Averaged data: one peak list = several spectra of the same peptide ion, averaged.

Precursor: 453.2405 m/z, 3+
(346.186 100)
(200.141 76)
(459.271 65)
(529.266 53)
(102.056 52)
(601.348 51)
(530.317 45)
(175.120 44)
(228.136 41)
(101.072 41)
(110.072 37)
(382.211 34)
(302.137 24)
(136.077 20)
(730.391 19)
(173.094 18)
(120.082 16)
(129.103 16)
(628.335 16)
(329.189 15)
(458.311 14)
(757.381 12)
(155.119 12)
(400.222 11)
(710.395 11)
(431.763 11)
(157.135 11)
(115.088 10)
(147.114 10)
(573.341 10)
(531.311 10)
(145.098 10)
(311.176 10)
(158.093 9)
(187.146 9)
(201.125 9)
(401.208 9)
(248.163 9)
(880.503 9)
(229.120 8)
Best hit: [Carbamidomethyl]-AVTAEVEAALGNR [99%]
Mods: carbamidomethylation on the N-terminus
Calculated monoisotopic mass: 1356.6997 Da
Intensity explained: 74%
Cleavages seen: 9 of 12
Protein: Phosphoglucosamine mutase (glmM, P31120)
Position in protein: 393-405
Protein's organism: Escherichia coli
Residues whose order the peaks leave open: A1-V2, G11-N12
Peak identities:
mz,ion
346.186,y3
200.141,a2
459.271,y4
529.266,b5
102.056,E immonium
601.348,y6
175.120,y1
228.136,b2
101.072,a1
382.211,b4-H2O
302.137,int. TAE
730.391,y7
173.094,int. TA
628.335,b6
329.189,b3
757.381,b7
400.222,b4
145.098,int. TA-CO
311.176,b3-H2O
158.093,y1-NH3
201.125,int. VT
401.208,int. VTAE
229.120,int. EV

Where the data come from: Origin (species): Escherichia coli. Precursor fragmentation: HCD.